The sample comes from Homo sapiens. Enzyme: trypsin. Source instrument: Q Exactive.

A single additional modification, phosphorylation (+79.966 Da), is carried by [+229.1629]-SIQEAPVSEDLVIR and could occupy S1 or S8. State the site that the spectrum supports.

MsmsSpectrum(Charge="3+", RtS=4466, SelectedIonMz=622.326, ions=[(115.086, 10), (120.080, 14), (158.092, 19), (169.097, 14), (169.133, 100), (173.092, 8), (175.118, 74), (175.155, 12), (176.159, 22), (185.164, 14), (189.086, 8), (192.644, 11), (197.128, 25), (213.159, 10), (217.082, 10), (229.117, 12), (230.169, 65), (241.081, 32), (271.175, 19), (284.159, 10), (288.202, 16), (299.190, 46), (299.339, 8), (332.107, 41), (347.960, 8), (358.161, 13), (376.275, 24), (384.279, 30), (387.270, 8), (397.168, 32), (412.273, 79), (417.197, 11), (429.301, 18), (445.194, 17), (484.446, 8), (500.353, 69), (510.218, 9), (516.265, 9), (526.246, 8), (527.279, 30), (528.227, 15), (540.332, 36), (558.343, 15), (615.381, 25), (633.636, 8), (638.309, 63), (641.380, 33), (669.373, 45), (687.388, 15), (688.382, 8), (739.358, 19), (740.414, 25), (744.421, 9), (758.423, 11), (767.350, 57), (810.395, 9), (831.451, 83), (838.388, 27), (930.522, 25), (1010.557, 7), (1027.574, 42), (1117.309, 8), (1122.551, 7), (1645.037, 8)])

The modification must be on S1, not on S8, to fit b3 at 638.309, b4 at 767.350 and y7 at 831.451. With the modification at S1, the peptide reads [+229.1629]-S[+79.9663]IQEAPVSEDLVIR.

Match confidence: 99%
What each peak is:
y1 +R: 175.12
y2 +I: 288.20
y3 +V: 387.27
y4 +L: 500.35
y5 +D: 615.38
y6 +E: 744.42
y7 +S: 831.45
y8 +V: 930.52
y9 +P: 1027.57
b1 +[+229.1629]-S[+79.9663]: 397.17
b3 +IQ: 638.31
b4 +E: 767.35
b5 +A: 838.39
y1-NH3: 158.09
y2-NH3: 271.18
y5-H2O++: 299.19
y9-NH3: 1010.56
b2-H3PO4: 412.27
b3-H3PO4: 540.33
b4-H3PO4: 669.37
b5-H3PO4: 740.41
a4: 739.36
a5: 810.40
int(AP): 169.10
int(PV-CO): 169.13
int(LV-CO): 185.16
int(SE-CO): 189.09
int(PV): 197.13
int(LV): 213.16
int(SE): 217.08
int(DL): 229.12
int(PVS): 284.16
int(SED): 332.11
int(EDL): 358.16
int(SEDL): 445.19
int(PVSED): 528.23
cleaved tag: 230.17